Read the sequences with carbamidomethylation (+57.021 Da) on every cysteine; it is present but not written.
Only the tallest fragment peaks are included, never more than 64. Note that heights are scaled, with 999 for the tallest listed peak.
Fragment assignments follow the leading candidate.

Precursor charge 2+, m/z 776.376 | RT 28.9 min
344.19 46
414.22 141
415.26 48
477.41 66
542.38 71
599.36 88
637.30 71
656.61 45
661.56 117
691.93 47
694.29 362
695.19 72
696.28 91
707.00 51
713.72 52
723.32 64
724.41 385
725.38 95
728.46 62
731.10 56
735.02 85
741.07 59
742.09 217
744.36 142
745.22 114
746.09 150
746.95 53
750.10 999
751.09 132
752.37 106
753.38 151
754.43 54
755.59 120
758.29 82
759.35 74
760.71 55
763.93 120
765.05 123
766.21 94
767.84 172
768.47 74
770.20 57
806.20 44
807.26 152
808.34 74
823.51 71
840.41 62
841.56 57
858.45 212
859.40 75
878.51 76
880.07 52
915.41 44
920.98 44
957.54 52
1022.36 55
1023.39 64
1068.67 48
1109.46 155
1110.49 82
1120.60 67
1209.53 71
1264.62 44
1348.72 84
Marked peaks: [(637.30, "y5"), (694.29, "y6"), (807.26, "y7"), (878.51, "y8"), (1022.36, "y10"), (1109.46, "y11"), (661.56, "y13^2"), (344.19, "b3"), (858.45, "b9"), (915.41, "b10"), (599.36, "b6-H2O"), (840.41, "b9-H2O"), (695.19, "y6 13C"), (808.34, "y7 13C"), (859.40, "b9 13C"), (1110.49, "y11 13C")]
Candidate: MVLVSSGAIGCGMNR
Probability: 0.99
Mods: only the fixed ones; Elemental formula: C62H110N20O20S3; Monoisotopic mass: 1550.7367 Da; Bond coverage: 8 of 14; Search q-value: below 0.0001; Protein match: Glutamate 5-kinase (proB, A0AAC9QWV1); Taxon: Eubacterium limosum

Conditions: The sample comes from Eubacterium limosum. Recorded for this sample: strain: ATCC 8486; genome: CP019962.1; material: cells; treatment: gamma-butyrobetaine as growth substrate; dose: 50 mM; medium: defined anaerobic low salt medium. Digest: trypsin. Acquisition instrument: Orbitrap Fusion. Fragment tolerance: 0.5 m/z.